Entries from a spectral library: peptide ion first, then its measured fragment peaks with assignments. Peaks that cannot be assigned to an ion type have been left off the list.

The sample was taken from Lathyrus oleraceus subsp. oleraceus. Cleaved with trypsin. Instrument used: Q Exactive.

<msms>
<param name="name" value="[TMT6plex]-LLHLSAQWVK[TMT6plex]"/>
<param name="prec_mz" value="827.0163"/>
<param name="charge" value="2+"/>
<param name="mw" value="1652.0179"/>
<moz>110.07 230.17 315.26 343.25 376.28 428.34 456.34 475.34 565.40 593.40 661.42 678.48 706.48 789.48 793.51 860.52 864.55 947.55 992.61 1060.63 1197.70</moz>
<rel_int>121 999 294 552 387 94 520 188 159 384 176 54 171 83 160 66 62 221 139 128 63</rel_int>
<label>"imm. H" "cleaved tag" "a1" "b1" "y1" "a2" "b2" "y2" "a3" "b3" "y3" "a4" "b4" "y4" "b5" "y5" "b6" "y6" "b7" "y7" "y8"</label>
</msms>
Match confidence: 0.99

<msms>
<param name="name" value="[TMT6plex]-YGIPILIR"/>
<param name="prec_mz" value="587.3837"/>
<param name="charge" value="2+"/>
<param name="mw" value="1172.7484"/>
<moz>136.08 158.09 175.12 230.17 324.23 384.26 393.23 450.25 535.34 563.34 594.40 611.42 773.48 781.53 1173.75</moz>
<rel_int>468 101 500 999 165 86 73 304 216 668 92 112 251 109 456</rel_int>
<label>"imm. Y" "y1-NH3" "y1" "cleaved tag" "internal-IPI" "y3-NH3" "b1" "b2" "a3" "b3" "y5-NH3" "y5" "b5" "y7" "prec"</label>
</msms>
Match confidence: 0.99

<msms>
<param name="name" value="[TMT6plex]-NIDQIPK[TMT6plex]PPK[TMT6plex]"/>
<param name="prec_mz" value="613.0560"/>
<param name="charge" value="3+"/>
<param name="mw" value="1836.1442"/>
<moz>230.17 316.22 344.21 376.28 429.30 455.32 457.30 473.33 570.38 572.32 672.39 700.38 785.47 813.47 1024.69 1267.77 1837.15</moz>
<rel_int>999 56 276 598 72 131 93 357 749 593 114 506 79 240 327 161 146</rel_int>
<label>"cleaved tag" "a1" "b1" "y1" "a2" "y2-H2O" "b2" "y2" "y3" "b3" "a4" "b4" "a5" "b5" "y5" "b7" "prec"</label>
</msms>
Match confidence: 0.99

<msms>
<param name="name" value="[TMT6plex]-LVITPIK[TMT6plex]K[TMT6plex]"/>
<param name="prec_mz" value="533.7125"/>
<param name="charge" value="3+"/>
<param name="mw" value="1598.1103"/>
<moz>230.17 315.26 343.25 376.28 414.33 442.32 555.41 656.45 943.67 1044.72 1157.80 1256.87 1599.12</moz>
<rel_int>999 233 364 243 76 341 181 147 645 261 206 125 608</rel_int>
<label>"cleaved tag" "a1" "b1" "y1" "a2" "b2" "b3" "b4" "y4" "y5" "y6" "y7" "prec"</label>
</msms>
Match confidence: 0.99